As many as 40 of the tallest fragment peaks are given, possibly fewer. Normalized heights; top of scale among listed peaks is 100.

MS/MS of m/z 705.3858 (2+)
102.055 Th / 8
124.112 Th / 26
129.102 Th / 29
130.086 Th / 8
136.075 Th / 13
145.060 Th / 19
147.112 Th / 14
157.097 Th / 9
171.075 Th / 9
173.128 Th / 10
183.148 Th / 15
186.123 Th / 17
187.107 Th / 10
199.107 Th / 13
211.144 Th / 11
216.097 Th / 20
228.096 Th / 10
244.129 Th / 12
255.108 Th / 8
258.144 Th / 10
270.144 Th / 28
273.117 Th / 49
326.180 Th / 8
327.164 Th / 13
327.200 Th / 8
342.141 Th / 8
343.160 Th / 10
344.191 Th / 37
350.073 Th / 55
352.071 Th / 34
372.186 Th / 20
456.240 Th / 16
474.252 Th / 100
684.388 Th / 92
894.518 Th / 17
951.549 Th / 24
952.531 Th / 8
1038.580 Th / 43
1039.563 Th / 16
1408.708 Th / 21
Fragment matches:
147.11: y1
474.25: y4
684.39: y6
894.52: y8
951.55: y9
1038.58: y10
145.06: b2
216.10: b3
273.12: b4
372.19: b5
129.10: y1-H2O
130.09: y1-NH3
258.14: y2-H2O
456.24: y4-H2O
255.11: b4-H2O
344.19: a5
157.10: int. GV
183.15: int. PI-CO
187.11: int. VS
199.11: int. PT
211.14: int. PI
244.13: int. GVS
102.06: Imm-E
Possible peptides:
  SGAGVSGPIPLPTEK - 99%
Formula: C62H104N16O21
Calculated monoisotopic mass: 1408.7562 Da
Precursor mass error: +0.6 ppm
Bond coverage: 9 of 14
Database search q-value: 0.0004
Residues the ladder does not order: S1-G2, P8-I9, P10-L11, P12-E14

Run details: Protease for the digest: trypsin. Measured on Q Exactive. Multiply charged fragments may be listed at their singly charged m/z, since the data were charge-deconvoluted.